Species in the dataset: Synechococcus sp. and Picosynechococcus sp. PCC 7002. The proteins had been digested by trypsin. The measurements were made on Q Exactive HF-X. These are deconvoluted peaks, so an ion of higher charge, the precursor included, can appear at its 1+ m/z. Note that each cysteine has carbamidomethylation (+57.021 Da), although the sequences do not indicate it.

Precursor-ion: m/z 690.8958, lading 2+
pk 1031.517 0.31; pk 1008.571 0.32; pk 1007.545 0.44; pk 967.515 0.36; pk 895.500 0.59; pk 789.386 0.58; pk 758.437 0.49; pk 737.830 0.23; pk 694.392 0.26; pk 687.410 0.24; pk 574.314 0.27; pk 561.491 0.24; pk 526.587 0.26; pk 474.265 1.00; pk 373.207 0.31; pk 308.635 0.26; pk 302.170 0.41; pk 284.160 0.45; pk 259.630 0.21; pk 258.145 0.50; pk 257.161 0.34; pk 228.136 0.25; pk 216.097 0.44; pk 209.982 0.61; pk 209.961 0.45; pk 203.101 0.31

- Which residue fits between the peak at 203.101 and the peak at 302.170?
  It works out to 99.069, which fits valine (V) (residue mass 99.068).

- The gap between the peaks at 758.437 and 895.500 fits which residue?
  Gap: 137.063 | Match: histidine (H) | Residue mass: 137.059

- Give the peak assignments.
  - 203.101: b2
- 257.161: y2-18
- 258.145: y2-17
- 284.160: b3-18
- 302.170: b3
- 373.207: b4
- 574.314: y5
- 687.410: y6
- 694.392: b7
- 758.437: y7
- 895.500: y8
- 1007.545: b10
- 1008.571: y9

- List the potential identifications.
  TTVALHAIAEVQK
Match probability: 99%
Alternative assignments: n/a

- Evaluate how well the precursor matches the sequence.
  With a calculated m/z of 690.8959, the error comes to -0.2 ppm.

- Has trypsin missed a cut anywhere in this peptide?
  Count: 0.